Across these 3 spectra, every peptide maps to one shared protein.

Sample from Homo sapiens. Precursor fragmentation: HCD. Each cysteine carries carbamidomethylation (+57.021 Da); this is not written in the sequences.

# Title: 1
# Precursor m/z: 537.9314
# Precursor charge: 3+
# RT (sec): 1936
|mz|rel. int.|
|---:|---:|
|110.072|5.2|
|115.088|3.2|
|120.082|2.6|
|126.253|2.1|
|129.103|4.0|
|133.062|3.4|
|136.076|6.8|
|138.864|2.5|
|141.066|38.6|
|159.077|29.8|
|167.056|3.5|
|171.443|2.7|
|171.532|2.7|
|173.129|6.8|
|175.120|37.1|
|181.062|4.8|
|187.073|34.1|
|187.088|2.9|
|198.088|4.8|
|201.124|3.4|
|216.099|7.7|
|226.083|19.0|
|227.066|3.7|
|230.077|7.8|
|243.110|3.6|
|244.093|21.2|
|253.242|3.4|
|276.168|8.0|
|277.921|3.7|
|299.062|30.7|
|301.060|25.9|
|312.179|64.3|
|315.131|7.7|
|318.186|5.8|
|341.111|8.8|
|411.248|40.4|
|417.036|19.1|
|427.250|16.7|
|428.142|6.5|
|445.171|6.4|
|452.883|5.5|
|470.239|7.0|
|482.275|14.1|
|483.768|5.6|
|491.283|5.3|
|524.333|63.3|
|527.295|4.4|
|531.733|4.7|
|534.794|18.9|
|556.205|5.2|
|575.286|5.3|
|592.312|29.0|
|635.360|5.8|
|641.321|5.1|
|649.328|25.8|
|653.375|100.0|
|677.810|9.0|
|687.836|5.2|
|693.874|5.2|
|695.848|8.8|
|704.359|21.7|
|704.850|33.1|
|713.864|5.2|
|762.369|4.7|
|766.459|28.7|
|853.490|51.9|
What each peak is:
175.12 → y1 +R
312.18 → y2 +H
411.25 → y3 +V
524.33 → y4 +L
653.38 → y5 +E
766.46 → y6 +L
853.49 → y7 +S
427.25 → y7^2+
491.28 → y8^2+ +Q
534.79 → y9^2+ +S
592.31 → y10^2+ +D
649.33 → y11^2+ +N
187.07 → b2 +AD
315.13 → b3 +Q
635.36 → y5-H2O
318.19 → y5-H2O^2+
482.28 → y8-H2O^2+
704.36 → y12-H2O^2+
704.85 → y12-NH3^2+
762.37 → y13-NH3^2+
159.08 → a2
173.13 → int SL-CO
198.09 → int SQ-H2O
201.12 → int SL
216.10 → int SQ
230.08 → int ND
243.11 → int QN
244.09 → int DQ
445.17 → int QNDS
110.07 → imm. H
Likeliest peptide: ADQNDSQSLELVHR, probability 99%

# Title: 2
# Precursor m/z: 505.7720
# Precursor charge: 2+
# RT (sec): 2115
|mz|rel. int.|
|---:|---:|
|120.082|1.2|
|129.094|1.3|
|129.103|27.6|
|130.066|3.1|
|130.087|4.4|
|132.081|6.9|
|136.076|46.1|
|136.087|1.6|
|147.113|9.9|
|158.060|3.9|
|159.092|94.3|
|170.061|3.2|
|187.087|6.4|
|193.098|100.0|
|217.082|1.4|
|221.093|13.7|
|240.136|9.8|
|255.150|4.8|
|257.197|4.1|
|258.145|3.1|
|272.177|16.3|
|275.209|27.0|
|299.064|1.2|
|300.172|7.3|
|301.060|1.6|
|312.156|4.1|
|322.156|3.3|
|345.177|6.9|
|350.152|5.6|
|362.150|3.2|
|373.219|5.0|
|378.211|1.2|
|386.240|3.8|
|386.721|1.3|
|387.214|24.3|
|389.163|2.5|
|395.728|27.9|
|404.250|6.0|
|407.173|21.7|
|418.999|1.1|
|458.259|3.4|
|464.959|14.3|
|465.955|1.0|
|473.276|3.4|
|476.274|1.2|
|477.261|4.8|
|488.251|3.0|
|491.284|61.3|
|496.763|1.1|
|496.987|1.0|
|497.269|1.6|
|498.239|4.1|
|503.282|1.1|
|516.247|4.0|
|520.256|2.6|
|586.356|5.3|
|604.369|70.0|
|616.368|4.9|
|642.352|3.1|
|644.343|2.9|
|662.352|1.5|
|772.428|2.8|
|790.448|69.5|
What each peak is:
147.11 → y1 +K
275.21 → y2 +K
404.25 → y3 +E
491.28 → y4 +S
604.37 → y5 +L
790.45 → y6 +W
395.73 → y6^2+
477.26 → y7^2+ +Y
221.09 → b2 +GY
407.17 → b3 +W
520.26 → b4 +L
129.10 → y1-H2O
130.09 → y1-NH3
257.20 → y2-H2O
386.24 → y3-H2O
473.28 → y4-H2O
586.36 → y5-H2O
386.72 → y6-H2O^2+
387.21 → y6-NH3^2+
389.16 → b3-H2O
193.10 → a2
496.76 → p-H2O^2+
217.08 → int SE
240.14 → int EK-H2O
258.15 → int EK
272.18 → int WL-CO
300.17 → int WL
322.16 → int YW-CO
345.18 → int SEK
350.15 → int YW
458.26 → int LSEK
516.25 → int WLSE
136.08 → imm. Y
159.09 → imm. W
Likeliest peptide: GYWLSEKK, probability 99%

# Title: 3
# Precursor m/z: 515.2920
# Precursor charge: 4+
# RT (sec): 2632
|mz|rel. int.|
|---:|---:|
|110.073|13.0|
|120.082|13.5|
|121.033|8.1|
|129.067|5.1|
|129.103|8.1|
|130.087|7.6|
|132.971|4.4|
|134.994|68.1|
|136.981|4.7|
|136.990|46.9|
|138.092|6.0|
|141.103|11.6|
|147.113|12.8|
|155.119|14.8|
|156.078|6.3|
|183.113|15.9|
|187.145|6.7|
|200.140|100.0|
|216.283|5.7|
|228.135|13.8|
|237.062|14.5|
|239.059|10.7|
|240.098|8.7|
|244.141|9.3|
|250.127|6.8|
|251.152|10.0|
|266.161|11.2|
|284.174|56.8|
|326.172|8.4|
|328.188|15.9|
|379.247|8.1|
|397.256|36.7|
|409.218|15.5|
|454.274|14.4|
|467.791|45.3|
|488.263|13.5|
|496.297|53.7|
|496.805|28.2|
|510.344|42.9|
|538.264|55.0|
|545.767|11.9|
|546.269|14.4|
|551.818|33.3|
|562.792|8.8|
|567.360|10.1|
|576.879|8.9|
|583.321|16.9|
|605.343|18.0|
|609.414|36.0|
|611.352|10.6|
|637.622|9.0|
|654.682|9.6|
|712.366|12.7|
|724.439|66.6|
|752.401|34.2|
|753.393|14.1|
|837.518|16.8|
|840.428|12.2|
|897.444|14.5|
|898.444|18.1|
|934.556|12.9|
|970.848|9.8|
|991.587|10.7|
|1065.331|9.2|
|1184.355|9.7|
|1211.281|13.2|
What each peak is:
147.11 → y1 +K
284.17 → y2 +H
397.26 → y3 +I
510.34 → y4 +I
609.41 → y5 +V
724.44 → y6 +D
837.52 → y7 +L
934.56 → y8 +P
467.79 → y8^2+
991.59 → y9 +G
496.30 → y9^2+
228.14 → b2 +NL
562.79 → b10^2+
129.10 → y1-H2O
130.09 → y1-NH3
266.16 → y2-H2O
379.25 → y3-H2O
551.82 → y10-NH3^2+
200.14 → a2
244.14 → int SR
251.15 → int IH
326.17 → int PLD
328.19 → int LDV
110.07 → imm. H
Likeliest peptide: NLSRPIEEQGPLDVIIHK, probability 99%

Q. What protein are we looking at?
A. Inositol-tetrakisphosphate 1-kinase (ITPK1, Q13572).

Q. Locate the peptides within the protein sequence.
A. GYWLSEKK (11-18), NLSRPIEEQGPLDVIIHK (42-59), ADQNDSQSLELVHR (67-80).

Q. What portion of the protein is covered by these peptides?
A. The coverage comes to 40 of 414 residues, or 10%.